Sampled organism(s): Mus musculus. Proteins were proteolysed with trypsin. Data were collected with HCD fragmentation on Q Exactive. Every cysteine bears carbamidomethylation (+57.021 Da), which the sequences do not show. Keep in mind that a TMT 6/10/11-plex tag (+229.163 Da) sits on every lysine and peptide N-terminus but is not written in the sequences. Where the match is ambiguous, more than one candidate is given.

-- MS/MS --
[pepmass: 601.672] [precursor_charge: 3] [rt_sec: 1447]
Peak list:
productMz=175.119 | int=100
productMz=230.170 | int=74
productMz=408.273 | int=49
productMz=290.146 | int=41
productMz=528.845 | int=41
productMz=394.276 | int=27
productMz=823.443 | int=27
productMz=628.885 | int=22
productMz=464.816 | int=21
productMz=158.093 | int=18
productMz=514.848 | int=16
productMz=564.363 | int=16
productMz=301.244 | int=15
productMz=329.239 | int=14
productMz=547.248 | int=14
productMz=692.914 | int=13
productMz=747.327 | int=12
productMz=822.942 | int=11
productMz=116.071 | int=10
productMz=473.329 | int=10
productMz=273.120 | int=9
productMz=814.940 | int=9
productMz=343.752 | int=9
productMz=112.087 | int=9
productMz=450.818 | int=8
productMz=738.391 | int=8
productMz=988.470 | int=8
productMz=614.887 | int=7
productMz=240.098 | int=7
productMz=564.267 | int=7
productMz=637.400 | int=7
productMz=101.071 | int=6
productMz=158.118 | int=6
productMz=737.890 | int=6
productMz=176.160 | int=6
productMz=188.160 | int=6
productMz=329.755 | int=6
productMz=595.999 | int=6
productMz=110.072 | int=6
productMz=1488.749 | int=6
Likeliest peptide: VKELQAEQEDR
Confidence: very strong, 99%
Runners-up: n/a
Molecular formula: C71[13C]8H133N19[15N]2O26 | Calculated mass: 1801.9940 Da | Bond coverage: 10 of 10 | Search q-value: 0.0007 | From protein: Vigilin (Hdlbp, Q8VDJ3) | Location: 1038-1048 | Measured neutral mass: 1801.994 Da | Order taken from the database: none
Interpreted peaks:
| m/z | ion |
|---|---|
| 101.07 | imm Q |
| 112.09 | imm R-NH3 |
| 158.09 | y1-NH3 |
| 175.12 | y1 |
| 230.17 | cleaved tag |
| 273.12 | y2-NH3 |
| 290.15 | y2 |
| 301.24 | a1 |
| 329.24 | b1 |
| 343.75 | b2++ |
| 408.27 | b3++ |
| 464.82 | b4++ |
| 528.85 | b5++ |
| 547.25 | y4 |
| 564.36 | b6++ |
| 596.00 | p-NH3+++ |
| 628.89 | b7++ |
| 692.91 | b8++ |
| 737.89 | y10++ |
| 738.39 | y10++ iso1 |
| 747.33 | y6 |
| 988.47 | y8 |